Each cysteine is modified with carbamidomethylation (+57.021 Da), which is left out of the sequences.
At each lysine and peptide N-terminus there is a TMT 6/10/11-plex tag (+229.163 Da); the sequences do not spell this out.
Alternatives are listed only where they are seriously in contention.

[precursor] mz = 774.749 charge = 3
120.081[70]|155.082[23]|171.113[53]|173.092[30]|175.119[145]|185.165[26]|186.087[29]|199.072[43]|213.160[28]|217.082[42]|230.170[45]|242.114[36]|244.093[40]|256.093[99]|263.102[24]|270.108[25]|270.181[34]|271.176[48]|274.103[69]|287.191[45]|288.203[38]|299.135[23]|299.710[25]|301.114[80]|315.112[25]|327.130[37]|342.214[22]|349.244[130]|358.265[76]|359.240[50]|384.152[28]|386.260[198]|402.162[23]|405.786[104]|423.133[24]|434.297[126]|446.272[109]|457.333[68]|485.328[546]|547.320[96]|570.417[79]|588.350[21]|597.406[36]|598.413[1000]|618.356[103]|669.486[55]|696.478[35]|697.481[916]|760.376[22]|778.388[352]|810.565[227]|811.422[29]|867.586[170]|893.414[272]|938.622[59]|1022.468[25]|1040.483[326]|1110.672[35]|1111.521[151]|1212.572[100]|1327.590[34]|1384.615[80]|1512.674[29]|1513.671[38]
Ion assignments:
175.119 → y_1+ +R
288.203 → y_2+ +L
359.240 → y_3+ +A
446.272 → y_4+ +S
547.320 → y_5+ +T
618.356 → y_6+ +A
778.388 → y_7+ +C
893.414 → y_8+ +D
1040.483 → y_9+ +F
1111.521 → y_10+ +A
1212.572 → y_11+ +T
1327.590 → y_12+ +D
1384.615 → y_13+ +G
1512.674 → y_15+ +GA
287.191 → b_1+ +G
386.260 → b_2+ +V
485.328 → b_3+ +V
598.413 → b_4+ +I
697.481 → b_5+ +V
810.565 → b_6+ +L
867.586 → b_7+ +G
938.622 → b_8+ +A
1110.672 → b_10+ +GD
271.176 → y_2-NH3+
342.214 → y_3-NH3+
760.376 → y_7-H2O+
1022.468 → y_9-H2O+
358.265 → a_2+
457.333 → a_3+
570.417 → a_4+
669.486 → a_5+
155.082 → internal TA-H2O
171.113 → internal LG
173.092 → internal TA
185.165 → internal VI-CO
186.087 → internal GAG
199.072 → internal DT-H2O
213.160 → internal VI
217.082 → internal DT
244.093 → internal AGD
256.093 → internal GDT-H2O
263.102 → internal FD
270.181 → internal VLG
274.103 → internal GDT
301.114 → internal GAGD
423.133 → internal FDC
120.081 → imm F
230.170 → tag ion
1513.671 → y_15+ M+1
Putative peptide: GVVIVLGAGDTAFDCATSALR (99%)
PTMs: only the fixed ones; Chemical formula: C98[13C]4H169N26[15N]O32S; Calculated monoisotopic mass: 2321.2252 Da; Intensity explained: 90%; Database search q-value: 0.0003; Species: Homo sapiens; Order not fixed by the main ion series: none

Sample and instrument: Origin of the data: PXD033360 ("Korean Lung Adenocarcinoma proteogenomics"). The sample comes from Homo sapiens. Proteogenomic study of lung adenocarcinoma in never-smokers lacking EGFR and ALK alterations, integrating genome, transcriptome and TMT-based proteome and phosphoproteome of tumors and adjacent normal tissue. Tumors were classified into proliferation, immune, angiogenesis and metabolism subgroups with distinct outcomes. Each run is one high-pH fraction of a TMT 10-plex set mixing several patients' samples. The sample: material: lung tissue; clinical group: never-smoker lung adenocarcinoma without EGFR or ALK alteration; extract: tryptic peptides, high-pH reversed-phase fraction, global proteome; fraction: 12. The protein sample was treated with trypsin for digestion. MS2 spectra: HCD, acquired on Q Exactive.